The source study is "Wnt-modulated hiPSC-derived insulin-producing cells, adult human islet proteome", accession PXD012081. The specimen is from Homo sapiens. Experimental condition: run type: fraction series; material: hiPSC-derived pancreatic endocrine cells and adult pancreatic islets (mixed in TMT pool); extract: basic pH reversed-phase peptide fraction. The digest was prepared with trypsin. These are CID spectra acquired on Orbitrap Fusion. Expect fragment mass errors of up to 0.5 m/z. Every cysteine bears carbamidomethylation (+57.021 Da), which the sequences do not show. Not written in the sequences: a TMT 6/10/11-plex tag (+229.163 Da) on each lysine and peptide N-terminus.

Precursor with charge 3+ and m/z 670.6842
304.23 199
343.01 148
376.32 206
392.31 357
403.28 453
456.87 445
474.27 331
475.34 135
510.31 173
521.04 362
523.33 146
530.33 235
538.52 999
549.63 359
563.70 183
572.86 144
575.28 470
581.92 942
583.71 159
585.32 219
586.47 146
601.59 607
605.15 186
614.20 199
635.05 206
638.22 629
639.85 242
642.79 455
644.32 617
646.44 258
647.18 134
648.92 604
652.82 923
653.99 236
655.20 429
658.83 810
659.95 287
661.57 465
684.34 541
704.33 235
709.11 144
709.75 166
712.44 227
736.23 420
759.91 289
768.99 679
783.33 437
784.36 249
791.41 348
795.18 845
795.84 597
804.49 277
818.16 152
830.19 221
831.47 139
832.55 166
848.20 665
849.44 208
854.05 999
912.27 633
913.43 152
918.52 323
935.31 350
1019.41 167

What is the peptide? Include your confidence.
IGNAVVEYSGSETAVER (confidence 99%)

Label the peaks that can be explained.
854.05 is b15 2+; 538.52 is b8 2+; 581.92 is b9 2+; 768.99 is b13 2+; 848.20 is y8; 912.27 is b7; 684.34 is b5; 575.28 is y5; 403.28 is y3; 783.33 is b6; 549.63 is y10 2+; 935.31 is y9; 791.41 is y7; 474.27 is y4; 918.52 is b16 2+; 759.91 is b13-H2O 2+; 804.49 is b14 2+; 784.36 is b6 13C; 704.33 is y6; 585.32 is b4; 304.23 is y2; 614.20 is y11 2+; 913.43 is b7 13C; 343.01 is b1; 572.86 is b9-H2O 2+; 475.34 is y4 13C

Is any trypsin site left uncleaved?
Missed cleavages: none.

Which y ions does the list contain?
y2, y3, y4, y5, y6, y7, y8, y9, y10 and y11.